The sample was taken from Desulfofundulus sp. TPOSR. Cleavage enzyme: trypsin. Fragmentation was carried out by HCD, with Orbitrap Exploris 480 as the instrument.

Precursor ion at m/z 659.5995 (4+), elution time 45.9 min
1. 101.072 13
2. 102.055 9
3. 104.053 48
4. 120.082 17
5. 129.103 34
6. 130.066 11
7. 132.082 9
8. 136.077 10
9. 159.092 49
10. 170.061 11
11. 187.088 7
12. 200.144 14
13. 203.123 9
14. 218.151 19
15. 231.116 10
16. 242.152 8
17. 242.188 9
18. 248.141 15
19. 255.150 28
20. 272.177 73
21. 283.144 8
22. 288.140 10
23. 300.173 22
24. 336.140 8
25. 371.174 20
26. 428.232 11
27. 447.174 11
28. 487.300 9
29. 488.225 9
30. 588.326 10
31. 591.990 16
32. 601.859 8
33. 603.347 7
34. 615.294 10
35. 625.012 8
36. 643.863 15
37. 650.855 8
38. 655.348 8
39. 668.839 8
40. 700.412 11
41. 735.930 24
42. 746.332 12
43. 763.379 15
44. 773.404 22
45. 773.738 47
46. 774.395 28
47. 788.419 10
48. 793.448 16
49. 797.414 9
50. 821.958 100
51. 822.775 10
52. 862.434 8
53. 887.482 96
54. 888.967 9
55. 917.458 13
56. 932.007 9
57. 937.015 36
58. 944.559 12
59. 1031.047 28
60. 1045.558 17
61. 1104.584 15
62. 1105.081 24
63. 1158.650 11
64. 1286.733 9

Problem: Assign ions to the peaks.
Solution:
m/z 218.151: y2+ +AK
m/z 788.419: y7+
m/z 917.458: y8+ +E
m/z 1045.558: y9+ +K
m/z 1158.650: y10+ +I
m/z 1286.733: y11+ +K
m/z 700.412: y12++ +L
m/z 735.930: y13++ +A
m/z 793.448: y14++ +D
m/z 821.958: y15++ +G
m/z 887.482: y16++ +M
m/z 591.990: y16+++
m/z 937.015: y17++ +V
m/z 625.012: y17+++
m/z 1031.047: y19++ +GM
m/z 1104.584: y20++ +F
m/z 300.173: b2+ +WL
m/z 428.232: b3+ +Q
m/z 862.434: b7+
m/z 129.103: y1-H2O+
m/z 615.294: b5-NH3+
m/z 746.332: b6-NH3+
m/z 272.177: a2+
m/z 655.348: parent-NH3++++
m/z 203.123: internal MV-CO
m/z 231.116: internal MV
m/z 242.152: internal LQ
m/z 242.188: internal LK
m/z 288.140: internal GMV
m/z 336.140: internal FGM
m/z 101.072: Q immonium
m/z 102.055: E immonium
m/z 104.053: M immonium
m/z 120.082: F immonium
m/z 159.092: W immonium
m/z 1105.081: y20++ isotope

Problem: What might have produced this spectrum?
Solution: WLQFGMVMGDALKIKEEALQEAK, probability 99%

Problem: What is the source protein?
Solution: Uncharacterized protein (SAMN02745219_02499, A0A1M6J456, Desulfofundulus thermosubterraneus), residues 226 to 248.

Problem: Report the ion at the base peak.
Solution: The peak at m/z 821.958 belongs to y15++, i.e. the last 15 residues (GDALKIKEEALQEAK), charge 2+.